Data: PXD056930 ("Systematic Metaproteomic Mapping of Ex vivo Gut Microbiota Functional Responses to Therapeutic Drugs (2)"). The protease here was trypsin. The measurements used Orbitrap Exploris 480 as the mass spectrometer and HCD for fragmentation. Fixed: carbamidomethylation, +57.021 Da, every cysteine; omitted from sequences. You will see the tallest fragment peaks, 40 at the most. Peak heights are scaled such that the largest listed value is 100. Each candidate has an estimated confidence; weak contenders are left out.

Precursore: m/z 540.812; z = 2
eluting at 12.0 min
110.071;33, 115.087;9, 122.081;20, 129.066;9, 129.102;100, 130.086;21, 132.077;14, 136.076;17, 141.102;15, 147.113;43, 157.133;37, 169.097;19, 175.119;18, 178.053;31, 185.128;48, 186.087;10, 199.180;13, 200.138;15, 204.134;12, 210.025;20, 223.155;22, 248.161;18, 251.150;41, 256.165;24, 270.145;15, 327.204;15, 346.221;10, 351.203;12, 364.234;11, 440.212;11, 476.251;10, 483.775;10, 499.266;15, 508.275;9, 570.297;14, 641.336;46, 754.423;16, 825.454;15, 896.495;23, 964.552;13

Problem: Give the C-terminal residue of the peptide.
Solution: Lysine (K)

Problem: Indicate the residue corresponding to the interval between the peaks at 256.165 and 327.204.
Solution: The peaks are 71.039 apart, matching alanine (A) with residue mass 71.037.

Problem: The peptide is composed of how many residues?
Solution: It has 11 residues.

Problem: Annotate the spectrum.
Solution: 147.113 = y1 +K | 499.266 = y4 +HSQ | 570.297 = y5 +A | 641.336 = y6 +A | 754.423 = y7 +L | 825.454 = y8 +A | 896.495 = y9 +A | 185.128 = b2 +LA | 256.165 = b3 +A | 327.204 = b4 +A | 129.102 = y1-H2O | 130.086 = y1-NH3 | 351.203 = b8-H2O++ | 157.133 = a2 | 110.071 = H immonium

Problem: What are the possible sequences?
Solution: LAAALAAHSQK - confident

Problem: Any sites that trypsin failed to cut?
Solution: None.

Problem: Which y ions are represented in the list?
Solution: y1, y4, y5, y6, y7, y8 and y9.

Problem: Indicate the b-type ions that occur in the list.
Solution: b2, b3 and b4.